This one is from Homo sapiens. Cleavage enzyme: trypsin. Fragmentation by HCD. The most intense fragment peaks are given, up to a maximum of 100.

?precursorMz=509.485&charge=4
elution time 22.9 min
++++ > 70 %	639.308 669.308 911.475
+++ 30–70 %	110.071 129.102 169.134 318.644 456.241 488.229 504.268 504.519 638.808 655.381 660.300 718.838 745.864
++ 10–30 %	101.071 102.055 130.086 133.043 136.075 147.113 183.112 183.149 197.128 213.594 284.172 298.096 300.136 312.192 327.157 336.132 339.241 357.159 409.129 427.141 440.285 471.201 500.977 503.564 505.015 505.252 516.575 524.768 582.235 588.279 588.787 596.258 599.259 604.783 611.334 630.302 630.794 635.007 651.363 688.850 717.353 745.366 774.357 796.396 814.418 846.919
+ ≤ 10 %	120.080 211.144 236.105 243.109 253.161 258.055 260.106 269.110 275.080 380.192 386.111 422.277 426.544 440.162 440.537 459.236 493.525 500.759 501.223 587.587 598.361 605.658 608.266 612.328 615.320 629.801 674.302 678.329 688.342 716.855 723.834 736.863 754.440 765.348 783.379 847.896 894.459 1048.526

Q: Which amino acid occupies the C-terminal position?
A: The residue is lysine (K).

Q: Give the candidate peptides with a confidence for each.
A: PVC[Carbamidomethyl]NQVEC[Carbamidomethyl]HPYFNRSK
Reliability: 99%

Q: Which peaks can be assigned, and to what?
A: 101.071 -> imm. Q; 102.055 -> imm. E; 110.071 -> imm. H; 120.080 -> imm. F; 129.102 -> y1-H2O; 130.086 -> y1-NH3; 133.043 -> imm. C(cam); 136.075 -> imm. Y; 147.113 -> y1; 169.134 -> a2; 197.128 -> b2; 357.159 -> b3; 409.129 -> internal EC[Carbamidomethyl]H-H2O; 427.141 -> internal EC[Carbamidomethyl]H; 456.241 -> y7²⁺; 471.201 -> b4; 505.252 -> internal FNRS; 524.768 -> y8²⁺; 582.235 -> b5-NH3; 599.259 -> b5; 604.783 -> y9²⁺; 660.300 -> y10-H2O²⁺; 669.308 -> y10²⁺; 718.838 -> y11²⁺; 774.357 -> y12-NH3²⁺; 814.418 -> y6; 911.475 -> y7; 1048.526 -> y8

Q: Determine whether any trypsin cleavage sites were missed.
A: Missed cleavage count: 1; located after R14.

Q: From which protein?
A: Aldo-keto reductase family 1 member C3 (AKR1C3, P42330), residues 186 to 201.

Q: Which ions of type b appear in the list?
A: b2, b3, b4 and b5.